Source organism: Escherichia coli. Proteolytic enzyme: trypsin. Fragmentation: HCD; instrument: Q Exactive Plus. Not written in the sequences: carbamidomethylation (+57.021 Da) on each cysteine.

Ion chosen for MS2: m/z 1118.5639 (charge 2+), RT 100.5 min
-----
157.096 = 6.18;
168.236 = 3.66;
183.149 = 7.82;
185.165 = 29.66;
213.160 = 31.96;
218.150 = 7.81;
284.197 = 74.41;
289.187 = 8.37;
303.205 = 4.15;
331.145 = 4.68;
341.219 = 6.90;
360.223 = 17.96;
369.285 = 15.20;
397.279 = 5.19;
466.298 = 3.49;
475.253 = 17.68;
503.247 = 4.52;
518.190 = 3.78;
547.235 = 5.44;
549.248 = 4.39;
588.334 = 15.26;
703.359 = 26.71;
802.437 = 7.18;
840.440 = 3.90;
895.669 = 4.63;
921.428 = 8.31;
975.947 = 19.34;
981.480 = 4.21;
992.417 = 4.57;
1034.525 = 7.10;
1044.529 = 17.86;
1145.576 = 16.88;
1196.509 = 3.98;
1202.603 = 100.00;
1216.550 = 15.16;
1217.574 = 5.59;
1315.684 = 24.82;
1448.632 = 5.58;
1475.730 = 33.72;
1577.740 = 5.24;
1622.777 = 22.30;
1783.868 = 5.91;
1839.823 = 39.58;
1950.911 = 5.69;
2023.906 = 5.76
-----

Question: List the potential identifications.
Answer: LVAIGCFCIGTNQVDLDAAAK
Match probability: 0.99

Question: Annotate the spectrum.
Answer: a2+ = 185.165, b2+ = 213.160, y2+ = 218.150, b3+ = 284.197, y3+ = 289.187, internal IGC = 331.145, internal VAIG = 341.219, y4+ = 360.223, a4+ = 369.285, b4+ = 397.279, y5+ = 475.253, y6+ = 588.334, y7+ = 703.359, y8+ = 802.437, b8+ = 921.428, b9+ = 1034.525, y10+ = 1044.529, y11+ = 1145.576, y12+ = 1202.603, y13+ = 1315.684, y14+ = 1475.730, y15+ = 1622.777, y17+ = 1839.823

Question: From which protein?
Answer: D-3-phosphoglycerate dehydrogenase (serA, P0A9T2), residues 76 to 96.

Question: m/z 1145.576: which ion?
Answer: That's y11+ at m/z 1145.576, in other words the last 11 residues (TNQVDLDAAAK), charge 1+.

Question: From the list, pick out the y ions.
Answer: y2, y3, y4, y5, y6, y7, y8, y10, y11, y12, y13, y14, y15 and y17.